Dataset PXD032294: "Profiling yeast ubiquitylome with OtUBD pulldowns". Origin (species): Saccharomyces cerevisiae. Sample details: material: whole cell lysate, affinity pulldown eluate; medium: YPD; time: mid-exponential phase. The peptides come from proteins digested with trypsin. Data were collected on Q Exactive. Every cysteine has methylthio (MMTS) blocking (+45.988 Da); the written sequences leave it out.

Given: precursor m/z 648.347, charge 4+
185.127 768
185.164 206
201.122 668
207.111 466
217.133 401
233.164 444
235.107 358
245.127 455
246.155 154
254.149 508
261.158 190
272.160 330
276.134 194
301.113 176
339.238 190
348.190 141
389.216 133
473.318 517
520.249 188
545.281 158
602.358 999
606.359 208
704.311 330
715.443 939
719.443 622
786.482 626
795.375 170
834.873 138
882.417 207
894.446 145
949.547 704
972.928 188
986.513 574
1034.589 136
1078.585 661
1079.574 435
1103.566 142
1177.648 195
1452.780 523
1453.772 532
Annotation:
473.318: y4
602.358: y5 +E
715.443: y6 +L
786.482: y7 +A
949.547: y8 +Y
1078.585: y9 +E
1177.648: y10 +V
1452.780: y12 +FQ
986.513: y17 2+
1103.566: y19 2+ +FS
185.127: b2 +AL
272.160: b3 +S
254.149: b3-H2O
201.122: internal-LS
207.111: internal-FS-CO
233.164: internal-IF-CO
235.107: internal-FS
261.158: internal-IF
276.134: internal-FQ
348.190: internal-SIF
389.216: internal-IFQ
520.249: internal-PDGHI
1453.772: y12 iso1
Likeliest peptide: ALSIFSPDGHIFQVEYALEAVKR
Posterior probability: 99%
Mods: none | Formula: C120H184N30O34 | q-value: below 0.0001 | Protein match: Proteasome subunit alpha type-4 (PRE6, P40303) | Organism: Saccharomyces cerevisiae | Stretches of unproven order: A1-L2, F5-S6, P7-I11, F12-Q13, A20-R23